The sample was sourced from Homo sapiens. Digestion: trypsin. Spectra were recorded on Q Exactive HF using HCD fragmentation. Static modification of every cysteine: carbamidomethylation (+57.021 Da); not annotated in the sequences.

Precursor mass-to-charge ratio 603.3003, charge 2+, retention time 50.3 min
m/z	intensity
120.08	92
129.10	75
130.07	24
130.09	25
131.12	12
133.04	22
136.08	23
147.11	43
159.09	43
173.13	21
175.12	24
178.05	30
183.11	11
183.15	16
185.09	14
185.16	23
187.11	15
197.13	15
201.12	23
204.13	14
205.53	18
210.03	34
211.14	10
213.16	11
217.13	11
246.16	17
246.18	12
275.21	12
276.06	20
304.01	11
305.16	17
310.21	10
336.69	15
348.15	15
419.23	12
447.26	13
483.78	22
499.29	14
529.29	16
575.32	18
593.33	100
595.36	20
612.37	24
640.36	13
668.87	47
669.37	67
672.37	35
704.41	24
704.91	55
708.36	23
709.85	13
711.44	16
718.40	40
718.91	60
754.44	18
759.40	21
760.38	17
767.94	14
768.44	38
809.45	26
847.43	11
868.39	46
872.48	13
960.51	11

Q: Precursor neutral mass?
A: Neutral mass: 1204.586 Da; formula: (m/z − 1.00728) × 2.

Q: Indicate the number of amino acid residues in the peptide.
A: Number of residues: 10.

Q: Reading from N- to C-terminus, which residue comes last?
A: Lysine [K].

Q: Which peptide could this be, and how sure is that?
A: (-17.03)-QLICDPSYVK (0.99)

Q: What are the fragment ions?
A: y1 = 147.11, y2 = 246.18, y5 = 593.33, y6 = 708.36, y7 = 868.39, y1-H2O = 129.10, y1-NH3 = 130.09, y5-H2O = 575.32, a2 = 197.13, a3 = 310.21, imm. C(cam) = 133.04, imm. Y = 136.08

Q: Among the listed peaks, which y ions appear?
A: y1, y2, y5, y6 and y7.

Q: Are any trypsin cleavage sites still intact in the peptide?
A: Missed sites: 0.